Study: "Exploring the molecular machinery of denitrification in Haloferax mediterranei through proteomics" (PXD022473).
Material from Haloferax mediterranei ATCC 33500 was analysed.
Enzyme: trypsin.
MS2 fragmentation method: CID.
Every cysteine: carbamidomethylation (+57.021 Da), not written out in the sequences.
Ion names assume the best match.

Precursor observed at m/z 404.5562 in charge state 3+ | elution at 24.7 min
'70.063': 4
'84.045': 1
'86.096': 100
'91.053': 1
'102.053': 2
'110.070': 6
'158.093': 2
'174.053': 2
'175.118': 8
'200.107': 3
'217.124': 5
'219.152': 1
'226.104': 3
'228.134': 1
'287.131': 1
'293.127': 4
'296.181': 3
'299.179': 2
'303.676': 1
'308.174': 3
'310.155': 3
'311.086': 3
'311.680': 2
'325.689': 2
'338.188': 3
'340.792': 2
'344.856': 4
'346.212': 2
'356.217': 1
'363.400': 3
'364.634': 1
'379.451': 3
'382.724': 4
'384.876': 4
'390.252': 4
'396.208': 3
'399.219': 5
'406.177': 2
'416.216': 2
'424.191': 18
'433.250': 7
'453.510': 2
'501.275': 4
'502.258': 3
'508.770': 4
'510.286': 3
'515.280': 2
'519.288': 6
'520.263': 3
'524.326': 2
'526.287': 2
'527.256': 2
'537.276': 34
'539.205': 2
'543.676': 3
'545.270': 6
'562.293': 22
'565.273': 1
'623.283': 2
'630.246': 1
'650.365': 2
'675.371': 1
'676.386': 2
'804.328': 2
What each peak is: 86.096 [imm. L/I], 537.276 [b5], 562.293 [y4], 424.191 [b4], 175.118 [y1], 433.250 [y3], 545.270 [y4-NH3], 110.070 [imm. H], 338.188 [y5 2+], 310.155 [b3], 158.093 [y1-NH3], 406.177 [b4-H2O], 325.689 [b6 2+], 650.365 [b6], 356.217 [internal LIE], 228.134 [internal NL], 675.371 [y5], 84.045 [imm. E-H2O]
Sequence: HTANLIESK[Carbamyl]R
Probability: 90%
PTMs: carbamylation on K9 | Intensity explained: 64% | Bond coverage: 6 of 9 | Order not fixed by the main ion series: H1-A3, S8-K9